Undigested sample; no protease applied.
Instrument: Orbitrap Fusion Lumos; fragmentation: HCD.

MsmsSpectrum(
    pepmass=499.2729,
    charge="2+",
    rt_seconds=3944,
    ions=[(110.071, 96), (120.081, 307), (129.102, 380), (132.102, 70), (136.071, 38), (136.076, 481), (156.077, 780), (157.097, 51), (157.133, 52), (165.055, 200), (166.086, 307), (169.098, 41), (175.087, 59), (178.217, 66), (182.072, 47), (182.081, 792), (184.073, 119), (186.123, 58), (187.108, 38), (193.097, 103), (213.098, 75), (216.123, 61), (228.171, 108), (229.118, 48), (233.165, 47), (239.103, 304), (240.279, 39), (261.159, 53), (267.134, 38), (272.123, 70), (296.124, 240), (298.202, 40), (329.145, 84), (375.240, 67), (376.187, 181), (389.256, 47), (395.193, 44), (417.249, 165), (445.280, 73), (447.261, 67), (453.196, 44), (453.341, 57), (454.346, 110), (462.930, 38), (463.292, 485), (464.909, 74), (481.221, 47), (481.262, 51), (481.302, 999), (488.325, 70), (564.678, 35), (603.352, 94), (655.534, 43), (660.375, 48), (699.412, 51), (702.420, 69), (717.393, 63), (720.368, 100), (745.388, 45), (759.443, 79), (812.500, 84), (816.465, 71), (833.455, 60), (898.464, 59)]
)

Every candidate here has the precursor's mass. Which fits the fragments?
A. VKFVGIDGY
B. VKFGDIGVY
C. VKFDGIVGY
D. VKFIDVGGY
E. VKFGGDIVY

Answer: D, VKFIDVGGY. Matched fragment ions of the b and y series: 7 for A, 7 for B, 8 for C, 12 for D and 6 for E.

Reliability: firm
What each peak is:
- y1, 182.081
- imm Y, 136.076
- imm F, 120.081
- y2, 239.103
- y3, 296.124
- internal-FID, 376.187
- b2, 228.171
- b5, 603.352
- internal-DVGG, 329.145
- b7, 759.443
- b8, 816.465
- b4, 488.325
- internal-DVG, 272.123
- b6, 702.420
- b3, 375.240
- y8, 898.464
- internal-KFI, 389.256
- y4, 395.193